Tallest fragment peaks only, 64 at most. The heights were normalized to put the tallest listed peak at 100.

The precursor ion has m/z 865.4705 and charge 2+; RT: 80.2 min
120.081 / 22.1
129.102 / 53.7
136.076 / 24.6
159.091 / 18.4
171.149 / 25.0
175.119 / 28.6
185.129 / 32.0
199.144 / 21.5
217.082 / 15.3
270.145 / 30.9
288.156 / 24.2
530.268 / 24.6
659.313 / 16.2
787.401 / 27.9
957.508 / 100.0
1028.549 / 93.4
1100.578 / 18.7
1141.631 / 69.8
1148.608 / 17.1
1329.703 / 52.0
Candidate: SSLLGMLAGIKEPNSGR
P(correct): 99%
Modified residues: none
Formula: C73H128N22O24S
Theoretical neutral mass: 1728.9193 Da
Mass error: +4.2 ppm
Intensity explained: 70%
Neutral mass: 1728.926 Da
Stretches of unproven order: S1-L3, G5-M6, G9-I10, P13-G16
Peak labels:
120.081 / 22.1 "?"
129.102 / 53.7 "?"
136.076 / 24.6 "?"
159.091 / 18.4 "?"
171.149 / 25.0 "?"
175.119 / 28.6 "y1"
185.129 / 32.0 "int. LA"
199.144 / 21.5 "?"
217.082 / 15.3 "?"
270.145 / 30.9 "b3-H2O"
288.156 / 24.2 "b3"
530.268 / 24.6 "y5"
659.313 / 16.2 "y6"
787.401 / 27.9 "y7"
957.508 / 100.0 "y9"
1028.549 / 93.4 "y10"
1100.578 / 18.7 "?"
1141.631 / 69.8 "y11"
1148.608 / 17.1 "?"
1329.703 / 52.0 "y13"

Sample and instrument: Sample origin: Microbacterium sp. Conditions of this sample: strain: HG3. Digestion was done with trypsin. Mass spectrometer used: Q Exactive HF.